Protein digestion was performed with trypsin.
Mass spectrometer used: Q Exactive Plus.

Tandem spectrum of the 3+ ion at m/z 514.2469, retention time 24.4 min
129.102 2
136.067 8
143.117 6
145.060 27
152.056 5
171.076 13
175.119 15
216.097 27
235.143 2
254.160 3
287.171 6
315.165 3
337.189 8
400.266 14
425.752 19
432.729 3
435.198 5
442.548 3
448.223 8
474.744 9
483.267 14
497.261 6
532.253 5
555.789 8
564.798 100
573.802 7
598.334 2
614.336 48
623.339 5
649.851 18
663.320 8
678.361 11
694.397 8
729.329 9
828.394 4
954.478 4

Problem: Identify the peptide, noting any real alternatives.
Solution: SGAVYDRPGAS[Phospho]PKR [near certain]

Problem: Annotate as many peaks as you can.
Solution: 145.060: b2 | 175.119: y1 | 216.097: b3 | 254.160: internal-RP | 287.171: a4 | 315.165: b4 | 400.266: y3 | 425.752: y8-H3PO4^2 | 435.198: internal-YDR | 442.548: y11^3 | 474.744: y8^2 | 483.267: y9-H3PO4^2 | 532.253: y9^2 | 564.798: y10-H3PO4^2 | 614.336: y11-H3PO4^2 | 649.851: y12-H3PO4^2 | 663.320: y11^2 | 678.361: y13-H3PO4^2 | 694.397: y7-H3PO4 | 828.394: b8-H2O